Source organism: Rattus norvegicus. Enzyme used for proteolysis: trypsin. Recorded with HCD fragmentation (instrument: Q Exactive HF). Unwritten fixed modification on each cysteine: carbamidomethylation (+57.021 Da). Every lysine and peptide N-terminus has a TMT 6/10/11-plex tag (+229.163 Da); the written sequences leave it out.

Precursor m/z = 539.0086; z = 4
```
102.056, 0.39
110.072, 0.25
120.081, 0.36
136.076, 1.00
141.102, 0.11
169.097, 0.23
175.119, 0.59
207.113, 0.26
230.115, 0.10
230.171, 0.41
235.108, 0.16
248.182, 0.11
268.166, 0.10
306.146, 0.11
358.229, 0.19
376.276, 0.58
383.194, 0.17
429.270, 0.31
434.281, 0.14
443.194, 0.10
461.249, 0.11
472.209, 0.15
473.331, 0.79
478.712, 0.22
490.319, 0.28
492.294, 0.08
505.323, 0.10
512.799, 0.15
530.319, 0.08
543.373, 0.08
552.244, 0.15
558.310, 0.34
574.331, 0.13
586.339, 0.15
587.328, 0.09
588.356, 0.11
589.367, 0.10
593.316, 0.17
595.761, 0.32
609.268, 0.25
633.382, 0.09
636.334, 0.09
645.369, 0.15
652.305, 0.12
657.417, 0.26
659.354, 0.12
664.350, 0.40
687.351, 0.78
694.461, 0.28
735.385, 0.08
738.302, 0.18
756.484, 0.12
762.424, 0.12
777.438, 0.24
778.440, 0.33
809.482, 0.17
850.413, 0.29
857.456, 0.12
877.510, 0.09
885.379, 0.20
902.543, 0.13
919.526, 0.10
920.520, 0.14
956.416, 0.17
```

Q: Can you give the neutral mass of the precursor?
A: That works out to 2152.005 Da: (m/z − 1.00728) × 4.

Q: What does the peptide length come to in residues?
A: Length: 15 residues.

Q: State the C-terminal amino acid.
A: It is arginine (R).

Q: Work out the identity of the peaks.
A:
y1: 175.119
y3: 472.209
y4: 609.268
y6: 885.379
y6++: 443.194
y7: 956.416
y7++: 478.712
y8++: 552.244
y9++: 595.761
y10++: 652.305
b1: 358.229
b2: 429.270
b3: 558.310
b4: 687.351
b5: 850.413
a3: 530.319
a4: 659.354
internal-SF-CO: 207.113
internal-SF: 235.108
internal-SFA: 306.146
immonium E: 102.056
immonium H: 110.072
immonium F: 120.081
immonium Y: 136.076
tag ion: 230.171

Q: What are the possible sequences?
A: QAEEYLSFAFEHCHR (99%)
Another precursor seems to contribute: TFDAIVM[Oxidation]DPK, 3+, precursor 537.64. Ions: y1 376.276, y2 473.331, y3 588.356, b3 593.316, b4 664.350, b5 777.438